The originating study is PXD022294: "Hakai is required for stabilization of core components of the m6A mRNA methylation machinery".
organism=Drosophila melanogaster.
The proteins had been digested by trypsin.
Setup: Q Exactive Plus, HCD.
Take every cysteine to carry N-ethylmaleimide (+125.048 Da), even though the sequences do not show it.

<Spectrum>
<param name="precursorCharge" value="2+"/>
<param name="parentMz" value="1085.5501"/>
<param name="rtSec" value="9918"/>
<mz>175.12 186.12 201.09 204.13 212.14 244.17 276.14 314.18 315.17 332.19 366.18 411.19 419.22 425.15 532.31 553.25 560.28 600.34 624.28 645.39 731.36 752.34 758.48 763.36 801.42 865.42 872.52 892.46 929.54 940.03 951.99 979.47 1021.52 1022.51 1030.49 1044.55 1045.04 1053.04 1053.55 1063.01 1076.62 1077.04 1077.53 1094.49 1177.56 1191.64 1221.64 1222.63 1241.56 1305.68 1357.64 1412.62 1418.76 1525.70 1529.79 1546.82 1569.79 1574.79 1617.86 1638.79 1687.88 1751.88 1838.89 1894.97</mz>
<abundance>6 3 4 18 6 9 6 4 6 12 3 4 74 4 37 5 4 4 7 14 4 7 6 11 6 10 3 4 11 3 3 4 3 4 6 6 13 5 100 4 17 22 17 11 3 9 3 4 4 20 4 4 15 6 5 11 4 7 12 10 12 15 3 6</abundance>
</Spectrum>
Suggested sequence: KM[Oxidation]NYAQLNDFGNLIISQGK
ID confidence: 0.99
Formula: C95H152N26O30S; Bonds covered: 15 of 18; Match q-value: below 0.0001; From protein: AGO2 (E5KZ94); Protein positions: 434-452; Observed mass: 2169.086 Da; Order taken from the database: K1-M2, N3-Y4, G18-K19
Assigned peaks: 186.12 [y2-H2O] | 204.13 [y2] | 212.14 [b2-CH4SO] | 276.14 [b2] | 314.18 [y3-H2O] | 315.17 [y3-NH3] | 332.19 [y3] | 419.22 [y4] | 425.15 [M[Oxidation]NY internal] | 532.31 [y5] | 553.25 [b4] | 560.28 [b5-CH4SO] | 624.28 [b5] | 645.39 [y6] | 752.34 [b6] | 758.48 [y7] | 763.36 [b13++] | 801.42 [b7-CH4SO] | 865.42 [b7] | 872.52 [y8] | 929.54 [y9] | 979.47 [b8] | 1030.49 [b9-CH4SO] | 1053.55 [parent-CH4SO++] | 1077.04 [parent-NH3++] | 1094.49 [b9] | 1177.56 [b10-CH4SO] | 1191.64 [y11] | 1241.56 [b10] | 1305.68 [y12] | 1412.62 [b12] | 1418.76 [y13] | 1525.70 [b13] | 1529.79 [y14-NH3] | 1546.82 [y14] | 1574.79 [b14-CH4SO] | 1617.86 [y15] | 1638.79 [b14] | 1687.88 [b15-CH4SO] | 1751.88 [b15] | 1838.89 [b16] | 1894.97 [y17]